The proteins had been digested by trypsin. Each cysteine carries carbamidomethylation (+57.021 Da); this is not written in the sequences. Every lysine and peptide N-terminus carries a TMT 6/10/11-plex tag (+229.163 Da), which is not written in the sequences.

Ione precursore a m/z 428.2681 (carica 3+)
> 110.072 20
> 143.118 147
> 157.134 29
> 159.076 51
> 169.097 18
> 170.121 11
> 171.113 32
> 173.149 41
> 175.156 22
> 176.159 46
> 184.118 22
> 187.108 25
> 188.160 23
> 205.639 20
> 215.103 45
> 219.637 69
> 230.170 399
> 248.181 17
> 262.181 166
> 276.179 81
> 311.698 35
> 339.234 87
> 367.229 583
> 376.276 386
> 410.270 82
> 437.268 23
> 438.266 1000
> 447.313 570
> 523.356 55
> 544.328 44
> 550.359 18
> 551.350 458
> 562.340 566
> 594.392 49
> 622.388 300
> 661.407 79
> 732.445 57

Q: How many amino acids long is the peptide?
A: A total of 8 residues.

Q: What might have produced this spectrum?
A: {"HALAVDAK": "99%"}

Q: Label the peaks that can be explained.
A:
imm H 110.072
int AV-CO 143.118
int AV 171.113
b1++ 184.118
int VD-CO 187.108
int VD 215.103
b2++ 219.637
whole tag 230.170
b3++ 276.179
b4++ 311.698
a1+ 339.234
b1+ 367.229
y1+ 376.276
a2+ 410.270
b2+ 438.266
y2+ 447.313
a3+ 523.356
y3-H2O+ 544.328
b3+ 551.350
y3+ 562.340
a4+ 594.392
b4+ 622.388
y4+ 661.407
y5+ 732.445

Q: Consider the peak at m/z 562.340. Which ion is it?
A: m/z 562.340 is identified as y3+, representing the last 3 residues (DAK), charge 1+.

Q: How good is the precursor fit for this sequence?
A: Referenced to the computed m/z of 428.2676, the error is +1.1 ppm.

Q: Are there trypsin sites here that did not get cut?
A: No missed sites.